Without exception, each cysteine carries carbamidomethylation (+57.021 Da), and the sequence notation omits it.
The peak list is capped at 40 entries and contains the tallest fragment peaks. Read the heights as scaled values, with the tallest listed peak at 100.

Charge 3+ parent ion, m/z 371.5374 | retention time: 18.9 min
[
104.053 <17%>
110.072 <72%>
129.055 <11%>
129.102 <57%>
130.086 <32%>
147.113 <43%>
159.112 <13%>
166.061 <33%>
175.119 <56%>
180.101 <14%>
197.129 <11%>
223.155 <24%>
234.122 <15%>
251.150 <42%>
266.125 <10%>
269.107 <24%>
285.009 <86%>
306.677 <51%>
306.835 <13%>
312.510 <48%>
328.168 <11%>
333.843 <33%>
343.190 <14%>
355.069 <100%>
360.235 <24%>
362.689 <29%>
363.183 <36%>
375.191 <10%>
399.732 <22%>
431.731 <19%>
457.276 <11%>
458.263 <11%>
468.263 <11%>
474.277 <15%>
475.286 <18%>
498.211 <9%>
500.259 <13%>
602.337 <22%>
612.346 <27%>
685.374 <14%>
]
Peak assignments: y1 175.119, y3 360.235, y4 474.277, y5 602.337, y6++ 375.191, y7++ 431.731, y8++ 500.259, y8+++ 333.843, b2 251.150, y6-CH4SO 685.374, y6-CH4SO++ 343.190, y7-CH4SO++ 399.732, y8-CH4SO++ 468.263, a2 223.155, imm M 104.053, imm H 110.072
Ranking:
#1 IHLM[Oxidation]QNGKR [99%]
Modified residues: oxidation on M4
Calculated monoisotopic mass: 1111.5920 Da
Intensity explained: 37%
Bond coverage: 7 of 8
Observed mass: 1111.590 Da

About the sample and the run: Sample origin: Mus musculus. Experimental condition: genotype: wild type; material: forebrain; extract: integral membrane fraction (carbonate-extracted); time: adult. The protease here was trypsin.